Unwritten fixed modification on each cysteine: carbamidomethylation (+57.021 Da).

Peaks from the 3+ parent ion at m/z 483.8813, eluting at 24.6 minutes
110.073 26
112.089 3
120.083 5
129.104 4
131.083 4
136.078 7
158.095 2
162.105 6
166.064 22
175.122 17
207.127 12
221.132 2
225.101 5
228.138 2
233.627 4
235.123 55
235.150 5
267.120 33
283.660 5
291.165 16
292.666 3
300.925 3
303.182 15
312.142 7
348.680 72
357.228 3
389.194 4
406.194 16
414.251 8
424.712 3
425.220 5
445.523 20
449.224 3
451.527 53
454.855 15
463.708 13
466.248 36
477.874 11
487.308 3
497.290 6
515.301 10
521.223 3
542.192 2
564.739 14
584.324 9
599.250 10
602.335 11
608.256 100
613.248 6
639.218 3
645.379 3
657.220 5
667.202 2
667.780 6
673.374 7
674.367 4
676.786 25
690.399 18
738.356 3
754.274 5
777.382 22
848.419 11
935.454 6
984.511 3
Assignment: PHSSDDDDRSYR
Probability: 0.99
Precursor error: +21.0 ppm | Matched intensity: 58% | Backbone bonds with an ion: 10 of 11 | Observed mass: 1448.622 Da
What each peak is:
110.073 → imm. H
112.089 → imm. R-NH3
136.078 → imm. Y
158.095 → y1-NH3
175.122 → y1
207.127 → a2
225.101 → int. HS
235.123 → b2
291.165 → y4^2
348.680 → y5^2
406.194 → y6^2
425.220 → y3
451.527 → y11^3
463.708 → y7^2
477.874 → precursor-H2O^3
521.223 → y8^2
564.739 → y9^2
599.250 → y10-H2O^2
608.256 → y10^2
667.780 → y11-H2O^2
676.786 → y11^2
754.274 → b7

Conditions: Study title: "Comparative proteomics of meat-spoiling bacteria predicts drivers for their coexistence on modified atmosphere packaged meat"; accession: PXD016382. Conditions of this sample: material: bacterial cells; medium: meat simulation medium; time: exponential growth phase. Cleavage enzyme: trypsin. How were the spectra acquired? On Q Exactive HF-X, using HCD.